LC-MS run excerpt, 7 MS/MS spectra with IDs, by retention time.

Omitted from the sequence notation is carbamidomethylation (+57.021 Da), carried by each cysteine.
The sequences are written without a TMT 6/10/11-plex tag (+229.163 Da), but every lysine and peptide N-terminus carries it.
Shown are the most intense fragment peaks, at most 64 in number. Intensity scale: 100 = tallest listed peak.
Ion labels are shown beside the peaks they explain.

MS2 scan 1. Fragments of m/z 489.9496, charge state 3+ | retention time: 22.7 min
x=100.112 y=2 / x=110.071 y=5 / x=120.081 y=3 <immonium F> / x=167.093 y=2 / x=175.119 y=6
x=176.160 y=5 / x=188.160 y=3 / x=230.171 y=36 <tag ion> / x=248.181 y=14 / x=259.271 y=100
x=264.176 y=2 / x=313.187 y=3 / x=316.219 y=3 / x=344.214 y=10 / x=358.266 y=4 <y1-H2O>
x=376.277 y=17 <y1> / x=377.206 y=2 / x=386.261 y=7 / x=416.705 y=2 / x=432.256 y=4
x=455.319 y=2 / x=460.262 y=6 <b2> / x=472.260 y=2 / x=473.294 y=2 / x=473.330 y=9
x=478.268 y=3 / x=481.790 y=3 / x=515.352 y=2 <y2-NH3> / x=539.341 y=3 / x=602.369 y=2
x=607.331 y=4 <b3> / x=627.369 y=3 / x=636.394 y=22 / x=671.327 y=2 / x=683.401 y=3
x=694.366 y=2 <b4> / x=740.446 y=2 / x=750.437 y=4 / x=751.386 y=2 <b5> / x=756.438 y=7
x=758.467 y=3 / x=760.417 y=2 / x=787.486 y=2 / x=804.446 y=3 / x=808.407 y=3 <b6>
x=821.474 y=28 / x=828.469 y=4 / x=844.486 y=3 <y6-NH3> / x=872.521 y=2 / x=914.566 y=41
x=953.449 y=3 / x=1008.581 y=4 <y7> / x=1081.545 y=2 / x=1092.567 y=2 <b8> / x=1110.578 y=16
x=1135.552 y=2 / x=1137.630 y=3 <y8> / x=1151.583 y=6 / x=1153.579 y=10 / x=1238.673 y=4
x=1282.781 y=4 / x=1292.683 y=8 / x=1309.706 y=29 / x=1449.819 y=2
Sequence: TEFSGGQRK
Match confidence: very likely, 90%
Other contenders: none found
Explained intensity: 18%
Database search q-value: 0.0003
Taxon: Bacillus subtilis

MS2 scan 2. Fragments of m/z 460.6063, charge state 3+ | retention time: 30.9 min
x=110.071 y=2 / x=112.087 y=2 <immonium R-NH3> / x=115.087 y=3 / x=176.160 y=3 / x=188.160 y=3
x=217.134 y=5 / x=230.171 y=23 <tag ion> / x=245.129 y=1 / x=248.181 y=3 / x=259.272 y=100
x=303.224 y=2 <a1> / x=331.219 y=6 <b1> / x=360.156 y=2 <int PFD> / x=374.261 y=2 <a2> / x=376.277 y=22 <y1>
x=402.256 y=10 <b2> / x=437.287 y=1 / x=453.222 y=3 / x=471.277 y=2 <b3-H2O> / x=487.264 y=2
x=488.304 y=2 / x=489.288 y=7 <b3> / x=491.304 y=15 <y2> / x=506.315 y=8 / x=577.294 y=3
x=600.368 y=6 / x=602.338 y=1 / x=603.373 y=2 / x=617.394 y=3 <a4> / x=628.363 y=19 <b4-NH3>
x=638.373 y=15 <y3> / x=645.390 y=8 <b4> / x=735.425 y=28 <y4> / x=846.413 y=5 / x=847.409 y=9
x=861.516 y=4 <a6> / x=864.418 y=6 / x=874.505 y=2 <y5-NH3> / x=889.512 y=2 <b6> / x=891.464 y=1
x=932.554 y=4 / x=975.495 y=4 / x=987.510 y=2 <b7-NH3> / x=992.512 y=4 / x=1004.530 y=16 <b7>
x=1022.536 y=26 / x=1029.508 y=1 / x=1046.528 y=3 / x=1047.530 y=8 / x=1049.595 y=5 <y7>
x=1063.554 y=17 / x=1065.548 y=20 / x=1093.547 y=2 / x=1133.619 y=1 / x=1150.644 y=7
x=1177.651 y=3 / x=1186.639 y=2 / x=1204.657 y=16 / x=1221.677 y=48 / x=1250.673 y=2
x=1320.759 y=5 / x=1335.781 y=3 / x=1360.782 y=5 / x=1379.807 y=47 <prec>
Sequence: TASRPFDK
Match confidence: near certain, 99%
Other contenders: none found
Explained intensity: 41%
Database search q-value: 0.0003
Taxon: Bacillus subtilis

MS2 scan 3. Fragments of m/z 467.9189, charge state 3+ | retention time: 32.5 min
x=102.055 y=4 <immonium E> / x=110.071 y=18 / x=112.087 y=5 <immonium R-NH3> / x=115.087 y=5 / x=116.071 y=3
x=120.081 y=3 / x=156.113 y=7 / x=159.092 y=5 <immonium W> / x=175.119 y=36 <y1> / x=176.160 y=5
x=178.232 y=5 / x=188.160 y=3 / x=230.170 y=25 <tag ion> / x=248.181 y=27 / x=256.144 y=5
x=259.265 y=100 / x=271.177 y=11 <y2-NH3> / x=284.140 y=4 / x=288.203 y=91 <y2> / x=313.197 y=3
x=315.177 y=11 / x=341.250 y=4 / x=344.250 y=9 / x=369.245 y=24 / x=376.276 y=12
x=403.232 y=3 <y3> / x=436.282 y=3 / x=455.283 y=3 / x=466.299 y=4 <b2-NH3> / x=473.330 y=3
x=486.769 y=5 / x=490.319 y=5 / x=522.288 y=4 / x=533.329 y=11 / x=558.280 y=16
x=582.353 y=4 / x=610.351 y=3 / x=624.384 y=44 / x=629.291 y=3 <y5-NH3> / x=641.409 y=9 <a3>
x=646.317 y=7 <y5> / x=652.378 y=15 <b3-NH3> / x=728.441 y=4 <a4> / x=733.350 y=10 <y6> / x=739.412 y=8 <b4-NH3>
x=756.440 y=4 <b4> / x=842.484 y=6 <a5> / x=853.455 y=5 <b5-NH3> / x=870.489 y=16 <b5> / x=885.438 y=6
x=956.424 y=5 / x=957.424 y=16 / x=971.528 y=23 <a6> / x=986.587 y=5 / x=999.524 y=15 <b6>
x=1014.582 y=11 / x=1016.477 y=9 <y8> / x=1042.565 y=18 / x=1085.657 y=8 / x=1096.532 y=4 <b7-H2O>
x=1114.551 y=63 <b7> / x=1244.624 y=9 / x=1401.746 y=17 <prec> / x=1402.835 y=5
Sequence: RPWSNEDLR
Match confidence: near certain, 99%
Other contenders: none found
Explained intensity: 48%
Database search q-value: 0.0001
Taxon: Bacillus subtilis

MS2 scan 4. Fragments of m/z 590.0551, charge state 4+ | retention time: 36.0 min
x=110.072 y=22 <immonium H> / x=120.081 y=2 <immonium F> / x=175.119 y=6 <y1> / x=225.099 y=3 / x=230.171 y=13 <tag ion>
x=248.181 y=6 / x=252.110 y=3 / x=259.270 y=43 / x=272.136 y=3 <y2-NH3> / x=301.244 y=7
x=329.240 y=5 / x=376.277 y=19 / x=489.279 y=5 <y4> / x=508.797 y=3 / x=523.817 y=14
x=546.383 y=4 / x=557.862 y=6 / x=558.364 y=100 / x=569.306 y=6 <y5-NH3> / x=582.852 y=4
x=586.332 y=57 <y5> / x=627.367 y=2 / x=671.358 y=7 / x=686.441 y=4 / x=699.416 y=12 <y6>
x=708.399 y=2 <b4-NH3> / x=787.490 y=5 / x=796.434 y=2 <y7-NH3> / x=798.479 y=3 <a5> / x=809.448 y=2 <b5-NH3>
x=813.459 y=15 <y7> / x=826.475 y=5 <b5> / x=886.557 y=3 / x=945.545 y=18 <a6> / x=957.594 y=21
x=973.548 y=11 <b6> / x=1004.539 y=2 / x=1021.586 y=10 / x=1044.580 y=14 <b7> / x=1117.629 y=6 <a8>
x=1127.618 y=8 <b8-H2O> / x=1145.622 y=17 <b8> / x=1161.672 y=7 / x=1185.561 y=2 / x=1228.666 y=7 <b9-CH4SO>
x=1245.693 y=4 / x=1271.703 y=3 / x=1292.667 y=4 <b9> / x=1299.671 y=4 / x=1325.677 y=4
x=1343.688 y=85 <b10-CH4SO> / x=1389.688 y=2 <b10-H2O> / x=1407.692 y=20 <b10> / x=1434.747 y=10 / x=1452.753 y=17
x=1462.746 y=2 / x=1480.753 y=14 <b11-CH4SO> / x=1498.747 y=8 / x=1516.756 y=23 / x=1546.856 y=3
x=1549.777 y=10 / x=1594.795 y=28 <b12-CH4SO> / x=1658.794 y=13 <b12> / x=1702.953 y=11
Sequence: RPQNTFATM[+15.9949]DHNIPTVNR
Match confidence: near certain, 99%
Other contenders: none found
Explained intensity: 52%
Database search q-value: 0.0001
Taxon: Bacillus subtilis

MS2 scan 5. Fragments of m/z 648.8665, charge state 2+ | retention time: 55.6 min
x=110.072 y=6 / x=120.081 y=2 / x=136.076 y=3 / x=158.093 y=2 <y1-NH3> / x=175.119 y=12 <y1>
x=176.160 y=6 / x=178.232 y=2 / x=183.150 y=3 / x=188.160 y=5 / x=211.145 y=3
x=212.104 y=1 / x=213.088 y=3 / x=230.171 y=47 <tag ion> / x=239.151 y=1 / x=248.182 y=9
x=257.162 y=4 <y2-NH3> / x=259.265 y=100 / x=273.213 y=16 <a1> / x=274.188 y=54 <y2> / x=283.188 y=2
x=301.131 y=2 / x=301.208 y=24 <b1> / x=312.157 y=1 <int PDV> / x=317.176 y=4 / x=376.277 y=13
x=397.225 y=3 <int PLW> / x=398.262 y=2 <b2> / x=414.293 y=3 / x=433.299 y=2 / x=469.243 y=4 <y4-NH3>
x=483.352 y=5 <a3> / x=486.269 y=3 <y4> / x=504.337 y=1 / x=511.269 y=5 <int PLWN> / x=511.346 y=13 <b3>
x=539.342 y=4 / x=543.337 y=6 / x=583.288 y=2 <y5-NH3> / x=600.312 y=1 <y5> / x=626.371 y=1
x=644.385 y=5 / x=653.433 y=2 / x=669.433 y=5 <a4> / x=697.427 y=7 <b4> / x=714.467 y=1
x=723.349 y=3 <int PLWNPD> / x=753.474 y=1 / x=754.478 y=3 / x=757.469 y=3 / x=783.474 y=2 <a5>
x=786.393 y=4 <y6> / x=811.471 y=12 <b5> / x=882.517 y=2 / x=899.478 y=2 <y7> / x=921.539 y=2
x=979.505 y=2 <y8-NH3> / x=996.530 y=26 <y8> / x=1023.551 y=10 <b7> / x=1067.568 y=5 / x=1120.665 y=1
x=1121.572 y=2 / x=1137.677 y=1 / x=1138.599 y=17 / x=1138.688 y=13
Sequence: APLWNPDVR
Match confidence: near certain, 99%
Other contenders: none found
Explained intensity: 53%
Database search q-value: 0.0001
Taxon: Bacillus subtilis

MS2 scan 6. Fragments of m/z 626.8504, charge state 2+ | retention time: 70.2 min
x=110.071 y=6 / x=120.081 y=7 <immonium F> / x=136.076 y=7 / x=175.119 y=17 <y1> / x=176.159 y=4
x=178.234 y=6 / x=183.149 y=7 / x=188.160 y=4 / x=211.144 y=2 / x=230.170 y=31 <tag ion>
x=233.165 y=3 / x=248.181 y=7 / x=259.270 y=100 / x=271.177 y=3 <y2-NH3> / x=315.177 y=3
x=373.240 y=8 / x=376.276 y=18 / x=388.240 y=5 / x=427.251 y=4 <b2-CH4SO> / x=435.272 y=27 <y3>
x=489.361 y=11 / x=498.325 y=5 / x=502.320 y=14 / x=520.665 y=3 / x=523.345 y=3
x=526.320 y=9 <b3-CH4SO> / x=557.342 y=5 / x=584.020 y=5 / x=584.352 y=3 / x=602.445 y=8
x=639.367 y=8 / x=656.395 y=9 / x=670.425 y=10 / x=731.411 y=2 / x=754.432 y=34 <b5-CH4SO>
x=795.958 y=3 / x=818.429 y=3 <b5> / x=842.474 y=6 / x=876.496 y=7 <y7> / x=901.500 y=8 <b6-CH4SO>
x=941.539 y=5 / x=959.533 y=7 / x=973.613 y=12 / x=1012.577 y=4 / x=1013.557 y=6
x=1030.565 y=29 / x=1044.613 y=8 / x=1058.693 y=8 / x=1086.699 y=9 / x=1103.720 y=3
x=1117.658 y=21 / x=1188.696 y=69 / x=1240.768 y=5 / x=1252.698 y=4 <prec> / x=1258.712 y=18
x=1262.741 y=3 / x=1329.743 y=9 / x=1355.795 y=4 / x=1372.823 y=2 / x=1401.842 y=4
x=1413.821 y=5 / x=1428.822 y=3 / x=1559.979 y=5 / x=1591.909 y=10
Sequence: M[+15.9949]NVIDFLR
Match confidence: very likely, 90%
Other contenders: none found
Explained intensity: 23%
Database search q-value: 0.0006
Taxon: Bacillus subtilis

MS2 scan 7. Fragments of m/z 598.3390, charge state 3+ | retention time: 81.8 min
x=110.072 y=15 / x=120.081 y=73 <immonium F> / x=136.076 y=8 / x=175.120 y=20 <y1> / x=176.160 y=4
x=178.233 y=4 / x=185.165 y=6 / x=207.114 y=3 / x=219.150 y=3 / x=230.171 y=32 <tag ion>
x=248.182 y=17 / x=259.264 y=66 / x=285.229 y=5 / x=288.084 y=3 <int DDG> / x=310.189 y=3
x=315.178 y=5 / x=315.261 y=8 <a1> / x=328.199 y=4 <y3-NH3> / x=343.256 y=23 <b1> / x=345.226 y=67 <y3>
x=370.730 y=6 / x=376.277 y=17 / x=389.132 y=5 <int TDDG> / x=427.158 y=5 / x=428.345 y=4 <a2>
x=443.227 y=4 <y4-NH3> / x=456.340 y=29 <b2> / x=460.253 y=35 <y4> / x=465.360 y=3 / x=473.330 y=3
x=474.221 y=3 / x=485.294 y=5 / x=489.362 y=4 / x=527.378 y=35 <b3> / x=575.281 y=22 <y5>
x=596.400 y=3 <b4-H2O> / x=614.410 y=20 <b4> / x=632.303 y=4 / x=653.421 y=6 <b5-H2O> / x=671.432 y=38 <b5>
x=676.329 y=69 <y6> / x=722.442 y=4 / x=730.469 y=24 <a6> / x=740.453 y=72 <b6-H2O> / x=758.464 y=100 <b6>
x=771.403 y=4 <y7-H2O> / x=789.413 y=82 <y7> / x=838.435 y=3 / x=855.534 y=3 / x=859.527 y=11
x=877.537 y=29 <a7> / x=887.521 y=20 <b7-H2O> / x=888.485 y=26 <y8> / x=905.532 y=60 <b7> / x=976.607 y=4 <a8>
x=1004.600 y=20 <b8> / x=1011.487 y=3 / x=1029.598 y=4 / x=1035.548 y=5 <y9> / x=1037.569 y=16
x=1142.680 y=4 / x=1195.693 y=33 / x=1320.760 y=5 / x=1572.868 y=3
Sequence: LIASGSFVITDDGIR
Match confidence: near certain, 99%
Other contenders: none found
Explained intensity: 77%
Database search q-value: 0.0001
Taxon: Bacillus subtilis

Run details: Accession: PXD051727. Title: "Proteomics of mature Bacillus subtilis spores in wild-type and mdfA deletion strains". The biological material was derived from Bacillus subtilis PY79. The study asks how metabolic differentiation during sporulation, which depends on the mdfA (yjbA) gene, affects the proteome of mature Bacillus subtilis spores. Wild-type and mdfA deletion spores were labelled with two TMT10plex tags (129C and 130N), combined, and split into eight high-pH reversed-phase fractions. The sample: strain: PY79; material: mature spores; extract: high pH reversed-phase peptide fraction; fraction: 5. Protein cleavage by trypsin. Data acquired on Orbitrap Fusion.